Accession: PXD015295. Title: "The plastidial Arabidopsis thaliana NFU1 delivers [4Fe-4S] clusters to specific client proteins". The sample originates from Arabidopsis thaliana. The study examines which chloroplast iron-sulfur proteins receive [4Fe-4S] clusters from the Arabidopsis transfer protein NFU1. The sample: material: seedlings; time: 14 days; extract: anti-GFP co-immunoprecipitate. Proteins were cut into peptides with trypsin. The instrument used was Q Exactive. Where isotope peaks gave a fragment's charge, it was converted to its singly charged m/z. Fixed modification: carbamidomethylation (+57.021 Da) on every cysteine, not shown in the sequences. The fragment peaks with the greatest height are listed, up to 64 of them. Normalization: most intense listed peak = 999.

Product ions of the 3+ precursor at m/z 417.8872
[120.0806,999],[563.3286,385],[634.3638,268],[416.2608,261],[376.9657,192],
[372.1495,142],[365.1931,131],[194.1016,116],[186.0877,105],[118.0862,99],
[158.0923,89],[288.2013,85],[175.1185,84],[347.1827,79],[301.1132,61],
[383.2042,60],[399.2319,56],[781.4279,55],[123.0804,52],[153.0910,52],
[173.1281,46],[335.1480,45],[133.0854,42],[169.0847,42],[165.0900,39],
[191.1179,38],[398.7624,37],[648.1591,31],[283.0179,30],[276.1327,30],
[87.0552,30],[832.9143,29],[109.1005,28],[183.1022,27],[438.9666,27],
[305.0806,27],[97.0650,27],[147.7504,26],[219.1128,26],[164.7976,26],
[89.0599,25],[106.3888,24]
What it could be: {"NADAVFAFQLR": "99%"}
Modified residues: none; Elemental formula: C57H86N16O16; Mass error: -0.8 ppm; Bond coverage: 9 of 10; Species: Arabidopsis thaliana; Observed mass: 1250.640 Da
Labelled peaks:
120.08	imm. F
563.33	y(4)
634.36	y(5)
416.26	y(3)
372.15	b(4)
186.09	b(2)
158.09	a(2)
288.20	y(2)
175.12	y(1)
301.11	b(3)
399.23	y(3)-NH3
781.43	y(6)
191.12	int. FA-CO
276.13	int. FQ
87.06	a(1)
219.11	int. FA